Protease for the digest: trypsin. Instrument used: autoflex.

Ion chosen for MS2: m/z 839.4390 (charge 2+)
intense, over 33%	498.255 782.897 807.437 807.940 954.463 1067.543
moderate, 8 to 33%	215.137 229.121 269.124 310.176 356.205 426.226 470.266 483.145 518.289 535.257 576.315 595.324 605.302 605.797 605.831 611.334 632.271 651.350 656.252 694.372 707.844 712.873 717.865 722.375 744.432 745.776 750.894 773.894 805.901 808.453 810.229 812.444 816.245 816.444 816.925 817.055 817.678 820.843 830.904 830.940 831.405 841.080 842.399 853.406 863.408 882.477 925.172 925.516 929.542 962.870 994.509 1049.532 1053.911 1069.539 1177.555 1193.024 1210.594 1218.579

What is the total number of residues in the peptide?
Number of residues: 15.

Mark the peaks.
y6 722.38
y7 +M 853.41
y8 +T 954.46
y9 +L 1067.54
y14++ 782.90
b5 498.26
b6 +I 611.33
b11 1218.58
y9-H2O 1049.53
y14-H2O++ 773.89
precursor-CH4SO++ 807.44
precursor-NH3++ 830.94
precursor-CH4SO++ 13C 807.94

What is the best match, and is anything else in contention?
IPEGTILTMDM[Oxidation]LTVK [0.95]

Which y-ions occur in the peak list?
y6, y7, y8, y9 and y14.